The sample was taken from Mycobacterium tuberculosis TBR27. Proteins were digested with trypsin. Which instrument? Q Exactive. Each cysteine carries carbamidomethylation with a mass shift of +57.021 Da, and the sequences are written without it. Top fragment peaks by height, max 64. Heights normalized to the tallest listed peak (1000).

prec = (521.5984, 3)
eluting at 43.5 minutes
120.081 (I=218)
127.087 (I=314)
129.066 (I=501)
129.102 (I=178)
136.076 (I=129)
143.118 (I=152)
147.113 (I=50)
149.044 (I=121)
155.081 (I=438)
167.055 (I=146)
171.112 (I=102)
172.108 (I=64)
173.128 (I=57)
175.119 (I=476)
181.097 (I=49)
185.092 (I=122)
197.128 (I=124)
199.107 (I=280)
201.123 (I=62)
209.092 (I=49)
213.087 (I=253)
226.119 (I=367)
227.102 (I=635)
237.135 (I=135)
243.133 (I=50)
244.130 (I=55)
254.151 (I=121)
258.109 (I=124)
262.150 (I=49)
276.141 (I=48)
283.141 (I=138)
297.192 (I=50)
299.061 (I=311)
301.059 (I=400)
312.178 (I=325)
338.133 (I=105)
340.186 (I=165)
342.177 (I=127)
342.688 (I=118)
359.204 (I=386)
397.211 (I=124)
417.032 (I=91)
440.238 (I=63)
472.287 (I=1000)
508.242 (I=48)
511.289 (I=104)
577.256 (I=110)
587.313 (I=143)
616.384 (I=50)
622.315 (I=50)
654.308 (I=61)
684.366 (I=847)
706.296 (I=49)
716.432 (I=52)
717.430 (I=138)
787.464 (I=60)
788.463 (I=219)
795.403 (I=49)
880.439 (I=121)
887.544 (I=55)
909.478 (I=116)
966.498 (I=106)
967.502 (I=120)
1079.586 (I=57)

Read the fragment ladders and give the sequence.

Since the precursor at m/z 521.5984 has charge 3+, its neutral mass is 1561.773 Da.

The y ladder begins at 19.018 (water plus a proton) and is read from the C-terminus:
y1 175.119: +156.101 = R
y2 262.150: +87.031 = S
y3 359.204: +97.054 = P
y4 472.287: +113.083 = L/I
y5 587.313: +115.026 = D
y6 684.366: +97.053 = P
y8 909.478: +225.112 = a gap that could be P + Q
y9 966.498: +57.020 = G
y10 1079.586: +113.088 = L/I
Beyond the last y ion, up to the whole peptide (MH+): 483.19 = a stretch of undetermined residues

b fragments, read from the N-terminus, starting with one proton (1.007):
b(n) 129.066: +128.059 = a gap that could be Q, or A + G
b(n) 258.109: +129.043 = E
b(n) 654.308: +396.199 = a stretch of undetermined residues

Between the cleavages of b 258.109 and y 1079.586, by the precursor mass: 226.09 = a gap that could be E + P

Result: [128.059 Da]E[226.09 Da]LG[225.112 Da]PDLPSR, incomplete where a mass is shown. L stands for leucine or isoleucine, which have the same mass.

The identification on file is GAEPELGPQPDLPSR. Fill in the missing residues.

Gap 128.059 -> GA (128.059)
Gap 226.09 -> PE (226.095)
Gap 225.112 -> PQ (225.111)
Whole peptide: calculated 1561.774 Da, measured 1561.773.

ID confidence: 99%
Ions assigned: 129.066 is b2, 175.119 is y1, 258.109 is b3, 262.150 is y2, 283.141 is internal GPQ, 340.186 is internal PEL, 342.177 is y3-NH3, 342.688 is y6++, 359.204 is y3, 397.211 is internal PELG, 472.287 is y4, 587.313 is y5, 622.315 is internal PELGPQ, 654.308 is b7, 684.366 is y6, 795.403 is y7-NH3, 909.478 is y8, 966.498 is y9, 967.502 is y9 isotope, 1079.586 is y10